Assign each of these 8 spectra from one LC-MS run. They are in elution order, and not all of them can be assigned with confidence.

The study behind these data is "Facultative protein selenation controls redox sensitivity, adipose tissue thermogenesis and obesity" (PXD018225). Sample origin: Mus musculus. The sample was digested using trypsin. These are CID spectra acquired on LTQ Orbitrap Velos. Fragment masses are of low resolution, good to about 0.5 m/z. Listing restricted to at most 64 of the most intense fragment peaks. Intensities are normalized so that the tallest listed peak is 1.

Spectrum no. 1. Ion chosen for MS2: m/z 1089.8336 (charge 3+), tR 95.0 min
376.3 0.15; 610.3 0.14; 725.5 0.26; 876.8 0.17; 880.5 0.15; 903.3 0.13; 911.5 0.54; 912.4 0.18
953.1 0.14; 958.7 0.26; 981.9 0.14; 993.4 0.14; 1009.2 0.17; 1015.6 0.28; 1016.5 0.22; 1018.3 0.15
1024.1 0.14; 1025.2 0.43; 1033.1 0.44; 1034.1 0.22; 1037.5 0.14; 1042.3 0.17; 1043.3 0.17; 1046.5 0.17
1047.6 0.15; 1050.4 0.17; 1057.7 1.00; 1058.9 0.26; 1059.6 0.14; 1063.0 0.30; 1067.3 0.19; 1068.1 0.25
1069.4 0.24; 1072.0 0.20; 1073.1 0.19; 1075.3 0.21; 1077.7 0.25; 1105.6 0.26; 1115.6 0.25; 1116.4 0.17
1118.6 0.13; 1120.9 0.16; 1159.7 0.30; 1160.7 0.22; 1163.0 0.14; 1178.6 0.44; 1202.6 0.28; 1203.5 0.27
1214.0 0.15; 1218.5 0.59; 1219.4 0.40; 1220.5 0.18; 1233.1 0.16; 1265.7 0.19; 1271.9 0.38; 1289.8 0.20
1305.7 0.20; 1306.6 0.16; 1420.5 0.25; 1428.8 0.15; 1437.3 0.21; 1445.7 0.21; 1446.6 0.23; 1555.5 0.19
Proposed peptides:
* [+229.1629]-ADM[+15.9949]ANEDLLSDGTN[+0.9840]ENESGFWDSFK[+229.1629] [0.45]
* [+229.1629]-ADM[+15.9949]AN[+0.9840]EDLLSDGTNENESGFWDSFK[+229.1629] [0.35]
* [+229.1629]-ADM[+15.9949]ANEDLLSDGTNEN[+0.9840]ESGFWDSFK[+229.1629] [0.05]
* something else [0.15]
Same sequence; the site is what is uncertain.
Source protein: UDP-glucose:glycoprotein glucosyltransferase 1 (Uggt1, Q6P5E4)
Position in protein: 1213-1237
Ion assignments for the leading candidate:
- b9, 1218.5
- y5, 911.5
- b17(2+), 1033.1
- b9 M+1, 1219.4
- b21(2+), 1271.9
- y8, 1202.6
- y8 M+1, 1203.5
- y4, 725.5
- b8, 1105.6
- y7, 1115.6
- b18-H2O(2+), 1068.1
- b11, 1420.5
- b24(2+), 1446.6
- y10, 1445.7
- b10, 1305.7
- y5 M+1, 912.4
- y7 M+1, 1116.4
- b10 M+1, 1306.6
- y1, 376.3
- y3, 610.3
- y15(2+), 981.9

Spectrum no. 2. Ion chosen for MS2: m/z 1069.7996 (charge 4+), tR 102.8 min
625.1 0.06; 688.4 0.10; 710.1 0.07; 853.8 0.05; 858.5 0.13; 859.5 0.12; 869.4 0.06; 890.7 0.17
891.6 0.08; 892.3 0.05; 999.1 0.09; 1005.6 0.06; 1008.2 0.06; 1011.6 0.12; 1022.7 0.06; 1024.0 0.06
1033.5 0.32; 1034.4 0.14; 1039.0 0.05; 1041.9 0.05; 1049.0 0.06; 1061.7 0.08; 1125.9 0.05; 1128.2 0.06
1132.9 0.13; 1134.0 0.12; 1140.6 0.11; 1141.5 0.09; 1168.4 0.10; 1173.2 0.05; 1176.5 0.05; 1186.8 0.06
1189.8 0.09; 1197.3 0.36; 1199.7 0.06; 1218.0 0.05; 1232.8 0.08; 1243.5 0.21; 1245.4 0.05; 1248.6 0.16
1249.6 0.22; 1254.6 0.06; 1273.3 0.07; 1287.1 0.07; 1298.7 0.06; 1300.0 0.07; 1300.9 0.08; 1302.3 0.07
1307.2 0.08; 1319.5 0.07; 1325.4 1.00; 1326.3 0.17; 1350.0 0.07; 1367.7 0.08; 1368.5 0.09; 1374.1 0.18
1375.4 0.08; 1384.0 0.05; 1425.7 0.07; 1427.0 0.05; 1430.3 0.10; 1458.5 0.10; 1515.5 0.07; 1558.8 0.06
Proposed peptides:
* [+229.1629]-ETIDAVPNAIPGRTDIELEIYGMEGIPEK[+229.1629]DMDER with an M+1 precursor [0.65]
* [+229.1629]-ETIDAVPN[+0.9840]AIPGRTDIELEIYGMEGIPEK[+229.1629]DMDER [0.20]
* something else [0.15]
Either deamidation, or the instrument picked a heavier isotope.
Ion assignments for the leading candidate:
- b15(2+), 890.7
- y8, 1248.6
- b6, 858.5
- b19(2+), 1132.9
- b17(2+), 1011.6
- b9, 1140.6
- b4, 688.4
- b9 M+1, 1141.5
- b33(3+), 1367.7
- y6-NH3, 1005.6
- y6, 1022.7

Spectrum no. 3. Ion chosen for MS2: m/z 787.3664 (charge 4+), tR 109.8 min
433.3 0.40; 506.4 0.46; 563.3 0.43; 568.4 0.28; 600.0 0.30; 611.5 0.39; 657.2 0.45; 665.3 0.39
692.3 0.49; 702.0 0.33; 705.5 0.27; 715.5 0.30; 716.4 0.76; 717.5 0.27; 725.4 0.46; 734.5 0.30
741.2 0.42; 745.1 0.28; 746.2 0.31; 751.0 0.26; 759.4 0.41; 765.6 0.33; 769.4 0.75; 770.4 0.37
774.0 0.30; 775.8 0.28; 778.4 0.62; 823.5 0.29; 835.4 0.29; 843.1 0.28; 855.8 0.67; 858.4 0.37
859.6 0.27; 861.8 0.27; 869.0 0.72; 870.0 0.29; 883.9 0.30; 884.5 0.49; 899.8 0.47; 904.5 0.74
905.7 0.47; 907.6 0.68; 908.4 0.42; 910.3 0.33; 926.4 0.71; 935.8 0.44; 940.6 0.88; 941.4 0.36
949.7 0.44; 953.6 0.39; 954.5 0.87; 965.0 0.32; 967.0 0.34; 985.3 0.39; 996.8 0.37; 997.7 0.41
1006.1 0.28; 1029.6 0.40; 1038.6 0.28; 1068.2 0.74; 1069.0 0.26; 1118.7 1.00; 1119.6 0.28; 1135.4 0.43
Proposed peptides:
* [+229.1629]-YFNAGQTC[+125.0477]VAPDYILC[+125.0477]SQEMQER with an M+1 precursor [0.90]
Share of listed intensity explained: 25%
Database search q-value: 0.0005
Ion assignments:
- y17(2+), 1118.7
- y14(2+), 904.5
- y16(2+), 1068.2
- y13(2+), 869.0
- y5, 692.3
- b4, 725.4
- b14(2+), 949.7
- y8, 1135.4
- y4, 563.3
- b13-H2O(2+), 883.9
- y8(2+), 568.4
- b15(2+), 1006.1
- b11-H2O(2+), 745.1
- b10(2+), 705.5

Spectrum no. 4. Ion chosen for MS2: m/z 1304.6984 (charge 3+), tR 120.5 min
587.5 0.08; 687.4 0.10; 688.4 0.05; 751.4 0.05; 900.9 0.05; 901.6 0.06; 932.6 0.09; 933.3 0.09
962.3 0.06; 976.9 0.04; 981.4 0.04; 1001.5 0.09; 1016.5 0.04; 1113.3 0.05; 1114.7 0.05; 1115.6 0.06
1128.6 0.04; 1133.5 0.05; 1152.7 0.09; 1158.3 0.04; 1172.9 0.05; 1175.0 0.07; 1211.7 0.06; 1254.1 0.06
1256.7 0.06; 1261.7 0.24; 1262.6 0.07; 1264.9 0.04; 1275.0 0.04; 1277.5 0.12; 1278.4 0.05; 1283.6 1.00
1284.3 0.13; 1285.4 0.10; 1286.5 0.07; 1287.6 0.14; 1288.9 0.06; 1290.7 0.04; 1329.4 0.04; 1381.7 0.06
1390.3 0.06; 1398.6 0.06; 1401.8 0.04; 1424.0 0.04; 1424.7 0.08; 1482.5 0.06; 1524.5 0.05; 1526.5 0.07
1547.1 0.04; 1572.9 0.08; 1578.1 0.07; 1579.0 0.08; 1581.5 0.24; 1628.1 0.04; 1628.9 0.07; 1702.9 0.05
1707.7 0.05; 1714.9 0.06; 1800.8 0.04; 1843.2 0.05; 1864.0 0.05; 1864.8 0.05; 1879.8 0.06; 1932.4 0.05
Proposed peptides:
* [+229.1629]-SNLLTQDN[+0.9840]GILTFSNLSPGQYYFK[+229.1629]PM[+15.9949]MK[+229.1629] [0.30]
* [+229.1629]-SNLLTQDNGILTFSN[+0.9840]LSPGQYYFK[+229.1629]PM[+15.9949]MK[+229.1629] [0.20]
* [+229.1629]-SNLLTQDNGILTFSNLSPGQYYFK[+229.1629]PM[+15.9949]MK[+229.1629] with an M+1 precursor [0.15]
* [+229.1629]-SNLLTQDNGILTFSNLSPGQ[+0.9840]YYFK[+229.1629]PM[+15.9949]MK[+229.1629] [0.05]
* something else [0.30]
Ion assignments for the leading candidate:
- b24(2+) or y8, 1581.5
- b7, 1001.5
- y11(2+), 932.6
- b11-H2O, 1381.7
- y20(2+), 1398.6
- y11, 1864.0
- y24(2+), 1628.1
- b16(2+), 981.4

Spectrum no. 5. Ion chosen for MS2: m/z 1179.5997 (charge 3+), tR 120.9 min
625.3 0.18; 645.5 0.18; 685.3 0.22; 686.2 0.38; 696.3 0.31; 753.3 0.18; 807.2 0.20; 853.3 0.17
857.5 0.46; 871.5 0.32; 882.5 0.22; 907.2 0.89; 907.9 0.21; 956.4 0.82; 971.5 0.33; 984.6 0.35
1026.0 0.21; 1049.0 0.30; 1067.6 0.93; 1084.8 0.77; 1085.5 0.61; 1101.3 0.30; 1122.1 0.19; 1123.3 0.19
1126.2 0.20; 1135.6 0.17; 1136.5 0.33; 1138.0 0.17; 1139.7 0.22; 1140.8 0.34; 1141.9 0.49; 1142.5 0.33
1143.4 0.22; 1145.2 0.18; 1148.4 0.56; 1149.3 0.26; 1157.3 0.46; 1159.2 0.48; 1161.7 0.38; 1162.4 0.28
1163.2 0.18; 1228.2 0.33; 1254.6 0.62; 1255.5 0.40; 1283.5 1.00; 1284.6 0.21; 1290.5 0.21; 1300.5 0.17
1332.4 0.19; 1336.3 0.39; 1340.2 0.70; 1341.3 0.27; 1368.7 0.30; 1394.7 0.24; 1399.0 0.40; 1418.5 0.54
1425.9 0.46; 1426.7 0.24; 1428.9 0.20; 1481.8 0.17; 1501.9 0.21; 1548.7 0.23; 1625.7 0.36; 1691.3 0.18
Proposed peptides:
* [+229.1629]-LLHSPHQN[+0.9840]VC[+125.0477]EQAVWALGNIIGDGPQC[+125.0477]R with an M+1 precursor [0.40]
* [+229.1629]-LLHSPHQ[+0.9840]NVC[+125.0477]EQAVWALGNIIGDGPQC[+125.0477]R with an M+1 precursor [0.15]
* [+229.1629]-LLHSPHQNVC[+125.0477]EQ[+0.9840]AVWALGNIIGDGPQC[+125.0477]R with an M+1 precursor [0.10]
* [+229.1629]-LLHSPHQNVC[+125.0477]EQAVWALGNIIGDGPQC[+125.0477]R with an M+2 precursor [0.10]
* something else [0.25]
Either deamidation, or the instrument picked a heavier isotope.
Ion assignments for the leading candidate:
- b20(2+), 1283.5
- b13(2+), 907.2
- b14(2+), 956.4
- b21(2+), 1340.2
- y11, 1254.6
- b16(2+), 1085.5
- b17(2+), 1141.9
- y7, 857.5
- y11 M+1, 1255.5
- y19(2+), 1140.8
- b12(2+), 871.5
- b22(2+), 1368.7
- b8-H2O, 1139.7
- y5, 685.3
- y24(2+), 1428.9

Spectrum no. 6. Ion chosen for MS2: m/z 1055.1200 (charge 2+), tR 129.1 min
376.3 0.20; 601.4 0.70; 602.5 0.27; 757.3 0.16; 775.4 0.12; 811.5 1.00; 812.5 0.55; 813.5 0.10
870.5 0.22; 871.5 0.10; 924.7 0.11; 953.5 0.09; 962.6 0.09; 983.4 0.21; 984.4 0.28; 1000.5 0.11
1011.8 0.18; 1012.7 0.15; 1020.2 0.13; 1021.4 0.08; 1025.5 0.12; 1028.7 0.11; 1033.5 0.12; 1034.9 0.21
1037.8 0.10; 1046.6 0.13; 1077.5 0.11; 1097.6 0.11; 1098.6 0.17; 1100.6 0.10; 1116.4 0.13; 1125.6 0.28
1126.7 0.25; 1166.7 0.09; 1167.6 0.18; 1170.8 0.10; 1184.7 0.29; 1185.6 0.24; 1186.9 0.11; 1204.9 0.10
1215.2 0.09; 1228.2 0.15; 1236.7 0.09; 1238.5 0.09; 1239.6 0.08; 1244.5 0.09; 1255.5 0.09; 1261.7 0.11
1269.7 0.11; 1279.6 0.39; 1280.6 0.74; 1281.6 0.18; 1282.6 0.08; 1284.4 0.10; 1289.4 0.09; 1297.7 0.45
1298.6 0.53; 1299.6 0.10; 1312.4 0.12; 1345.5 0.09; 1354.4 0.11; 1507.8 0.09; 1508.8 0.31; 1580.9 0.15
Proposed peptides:
* [+229.1629]-DALC[+125.0477]LINSIPLPQK[+229.1629] with an M+1 precursor [0.95]
Share of listed intensity explained: 52%
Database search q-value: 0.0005
Source protein: Intermembrane lipid transfer protein VPS13C (Vps13c, Q8BX70)
Position in protein: 823-836
Ion assignments:
- y5, 811.5
- b9-NH3, 1280.6
- y3, 601.4
- y5 M+1, 812.5
- b9, 1297.7
- b8, 1184.7
- y8, 1125.6
- y3 M+1, 602.5
- b8 M+1, 1185.6
- b5, 870.5
- b6, 983.4
- y1, 376.3
- b9-NH3 M+1, 1281.6
- y7, 1011.8
- b8-NH3, 1167.6
- b4, 757.3
- a9, 1269.7
- b7, 1097.6
- y6, 924.7
- b5 M+1, 871.5
- b11, 1507.8

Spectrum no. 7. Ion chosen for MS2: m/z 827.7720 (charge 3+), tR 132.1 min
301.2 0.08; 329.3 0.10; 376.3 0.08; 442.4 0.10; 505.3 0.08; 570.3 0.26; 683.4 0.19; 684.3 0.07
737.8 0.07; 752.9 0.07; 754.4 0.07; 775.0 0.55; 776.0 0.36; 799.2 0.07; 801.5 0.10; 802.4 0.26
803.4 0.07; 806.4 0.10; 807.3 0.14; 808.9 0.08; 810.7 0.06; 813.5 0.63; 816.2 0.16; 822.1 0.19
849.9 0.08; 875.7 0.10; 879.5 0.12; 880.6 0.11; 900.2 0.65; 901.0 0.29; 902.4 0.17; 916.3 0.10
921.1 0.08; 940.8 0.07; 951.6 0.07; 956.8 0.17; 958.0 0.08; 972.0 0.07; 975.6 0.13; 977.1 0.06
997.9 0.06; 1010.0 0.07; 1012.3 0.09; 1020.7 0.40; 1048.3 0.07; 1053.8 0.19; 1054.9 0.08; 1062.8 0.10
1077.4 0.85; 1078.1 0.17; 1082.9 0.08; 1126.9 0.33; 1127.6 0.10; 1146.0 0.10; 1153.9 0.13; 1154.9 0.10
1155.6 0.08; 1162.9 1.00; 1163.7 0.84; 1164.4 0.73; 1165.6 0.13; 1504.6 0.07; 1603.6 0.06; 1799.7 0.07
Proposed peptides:
* [+229.1629]-VLQLPVVSGTC[+125.0477]EC[+125.0477]FQK[+229.1629], carrying a sodium ion in place of a proton (+21.982 Da) at an undetermined site [0.40]
* something else [0.60]
Ion assignments:
- y15(2+), 1077.4
- y12(2+), 900.2
- y14(2+), 1020.7
- b3, 570.3
- b4, 683.4
- b15(2+), 1053.8
- precursor-H2O(3+), 822.1
- y13(2+), 956.8
- b6 or y4, 879.5
- b1, 329.3
- b2, 442.4
- b13(2+), 916.3
- y5-H2O, 1012.3
- a1, 301.2
- y1, 376.3
- b4 M+1, 684.3

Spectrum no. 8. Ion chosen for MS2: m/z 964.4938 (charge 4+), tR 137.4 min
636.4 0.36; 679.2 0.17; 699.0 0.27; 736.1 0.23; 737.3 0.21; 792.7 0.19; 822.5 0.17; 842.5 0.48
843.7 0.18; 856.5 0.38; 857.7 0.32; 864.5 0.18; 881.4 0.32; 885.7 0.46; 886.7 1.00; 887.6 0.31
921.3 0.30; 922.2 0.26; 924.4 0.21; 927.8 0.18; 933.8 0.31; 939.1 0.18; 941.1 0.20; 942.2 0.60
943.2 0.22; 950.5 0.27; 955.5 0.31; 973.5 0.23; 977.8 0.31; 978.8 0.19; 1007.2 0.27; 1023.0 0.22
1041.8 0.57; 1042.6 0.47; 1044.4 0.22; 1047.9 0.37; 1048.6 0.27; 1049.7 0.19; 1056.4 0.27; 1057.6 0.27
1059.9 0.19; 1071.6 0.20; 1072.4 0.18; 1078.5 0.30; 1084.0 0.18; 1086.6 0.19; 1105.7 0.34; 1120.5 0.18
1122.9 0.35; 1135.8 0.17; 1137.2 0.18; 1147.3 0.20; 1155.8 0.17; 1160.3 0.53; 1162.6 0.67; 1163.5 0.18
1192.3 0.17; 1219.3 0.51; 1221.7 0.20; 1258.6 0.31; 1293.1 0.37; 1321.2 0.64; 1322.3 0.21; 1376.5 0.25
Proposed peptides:
* [+229.1629]-AVSPEEMLQGFLNN[+0.9840]NSHLDK[+229.1629]DC[+125.0477]GELILQR [0.35]
* [+229.1629]-AVSPEEMLQGFLNNNSHLDK[+229.1629]DC[+125.0477]GELILQ[+0.9840]R [0.25]
* [+229.1629]-AVSPEEMLQGFLNNN[+0.9840]SHLDK[+229.1629]DC[+125.0477]GELILQR [0.20]
* [+229.1629]-AVSPEEMLQGFLN[+0.9840]NNSHLDK[+229.1629]DC[+125.0477]GELILQR [0.05]
Same sequence; the site is what is uncertain.
Source protein: Serine hydrolase-like protein (Serhl, Q9EPB5)
Position in protein: 164-192
Ion assignments for the leading candidate:
- y17(2+), 1162.6
- y20(2+), 1321.2
- y18(2+), 1219.3
- b6, 842.5
- y15(2+), 1047.9
- y19(2+), 1293.1
- y16(2+), 1105.7
- y20(3+) or b14(2+), 881.4
- y8, 1056.4
- b7, 973.5
- b8, 1086.6
- y11(2+), 822.5